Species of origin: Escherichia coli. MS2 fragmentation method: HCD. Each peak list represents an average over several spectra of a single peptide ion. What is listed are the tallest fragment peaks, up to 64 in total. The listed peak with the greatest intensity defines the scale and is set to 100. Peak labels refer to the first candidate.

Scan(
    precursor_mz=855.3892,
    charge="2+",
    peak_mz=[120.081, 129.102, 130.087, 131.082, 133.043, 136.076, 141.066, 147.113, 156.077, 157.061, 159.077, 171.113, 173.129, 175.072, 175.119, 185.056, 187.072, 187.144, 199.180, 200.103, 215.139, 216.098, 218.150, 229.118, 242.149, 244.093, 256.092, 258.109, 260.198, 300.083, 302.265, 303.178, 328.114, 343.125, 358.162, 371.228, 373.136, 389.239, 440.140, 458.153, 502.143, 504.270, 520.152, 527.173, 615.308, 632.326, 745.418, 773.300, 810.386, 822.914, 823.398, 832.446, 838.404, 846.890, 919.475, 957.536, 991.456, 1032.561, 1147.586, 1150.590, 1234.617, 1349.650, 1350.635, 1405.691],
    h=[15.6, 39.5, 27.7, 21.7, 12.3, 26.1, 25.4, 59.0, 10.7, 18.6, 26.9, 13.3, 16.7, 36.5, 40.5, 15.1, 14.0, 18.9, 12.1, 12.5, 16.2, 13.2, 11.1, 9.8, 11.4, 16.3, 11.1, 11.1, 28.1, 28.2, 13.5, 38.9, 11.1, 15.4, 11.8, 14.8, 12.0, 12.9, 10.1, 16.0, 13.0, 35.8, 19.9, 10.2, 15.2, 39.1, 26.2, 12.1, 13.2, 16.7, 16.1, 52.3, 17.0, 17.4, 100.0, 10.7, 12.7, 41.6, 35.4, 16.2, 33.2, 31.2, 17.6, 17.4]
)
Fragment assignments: y1 147.113, y2 260.198, y3 389.239, y4 504.270, y5 632.326, y6 745.418, y7 832.446, y8 919.475, y9 1032.561, y10 1147.586, y11 1234.617, y12 1349.650, b2 159.077, y1-18 129.102, y1-17 130.087, y3-18 371.228, b2-18 141.066, b3-18 256.092, b4-18 343.125, b5-18 458.153, b8-18 773.300, a2 131.082, internal-SS-18 157.061, internal-SS 175.072, internal-QD-28 216.098, internal-DL 229.118, internal-IQ 242.149, internal-QD 244.093, internal-DEI 358.162, internal-QDE 373.136, y12 13C 1350.635
Possible identities: {"GTN(deam)SDSDLSSIQDEIK": "99%"}
Monoisotopic mass: 1708.7639 Da
Bond coverage: 13 of 15
Stretches of unproven order: G1-T2, N3-S4